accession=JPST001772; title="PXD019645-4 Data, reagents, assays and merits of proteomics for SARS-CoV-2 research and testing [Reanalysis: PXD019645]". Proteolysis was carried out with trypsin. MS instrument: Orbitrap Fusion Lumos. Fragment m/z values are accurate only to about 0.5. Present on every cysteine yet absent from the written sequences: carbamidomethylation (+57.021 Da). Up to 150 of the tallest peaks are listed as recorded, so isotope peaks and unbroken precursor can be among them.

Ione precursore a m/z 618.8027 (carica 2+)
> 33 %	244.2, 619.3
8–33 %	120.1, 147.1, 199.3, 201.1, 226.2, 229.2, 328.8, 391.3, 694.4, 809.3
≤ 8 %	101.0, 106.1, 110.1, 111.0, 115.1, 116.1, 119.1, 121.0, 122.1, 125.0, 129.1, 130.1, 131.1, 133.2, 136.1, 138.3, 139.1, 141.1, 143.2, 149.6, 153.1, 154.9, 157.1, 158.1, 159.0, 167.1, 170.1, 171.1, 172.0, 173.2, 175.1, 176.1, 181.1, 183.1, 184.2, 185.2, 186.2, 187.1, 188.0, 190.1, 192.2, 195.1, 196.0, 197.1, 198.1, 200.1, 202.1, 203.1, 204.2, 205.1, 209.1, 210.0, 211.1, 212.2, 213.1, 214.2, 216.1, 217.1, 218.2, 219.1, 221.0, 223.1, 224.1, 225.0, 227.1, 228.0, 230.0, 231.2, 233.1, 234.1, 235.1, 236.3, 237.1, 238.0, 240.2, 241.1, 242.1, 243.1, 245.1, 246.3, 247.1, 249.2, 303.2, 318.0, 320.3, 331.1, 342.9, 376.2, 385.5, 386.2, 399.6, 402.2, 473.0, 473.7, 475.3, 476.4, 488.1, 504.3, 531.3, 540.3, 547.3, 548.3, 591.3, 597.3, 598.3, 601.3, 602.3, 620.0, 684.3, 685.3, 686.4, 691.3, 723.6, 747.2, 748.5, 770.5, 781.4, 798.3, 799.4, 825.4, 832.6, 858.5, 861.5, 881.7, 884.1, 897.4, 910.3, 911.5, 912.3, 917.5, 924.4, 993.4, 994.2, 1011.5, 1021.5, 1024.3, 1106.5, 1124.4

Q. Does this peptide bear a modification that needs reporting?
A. Yes, the peptide carries oxidation on M5 and oxidation on M8.

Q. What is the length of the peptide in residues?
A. Number of residues: 10.

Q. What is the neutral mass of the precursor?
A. Mass (neutral) 1235.591 Da, computed as (m/z − 1.00728) × 2.

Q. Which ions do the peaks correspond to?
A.
y(1)	147.1
y(2)	244.2
y(3)	391.3
y(4)	504.3
b(3)	386.2
y(1)-H2O	129.1
y(2)-H2O	226.2

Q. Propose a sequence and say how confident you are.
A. QEQLM(+15.99)SLM(+15.99)PK
Probability: 99%
Could also be: none

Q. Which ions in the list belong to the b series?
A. b3.

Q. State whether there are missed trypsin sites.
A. No missed sites.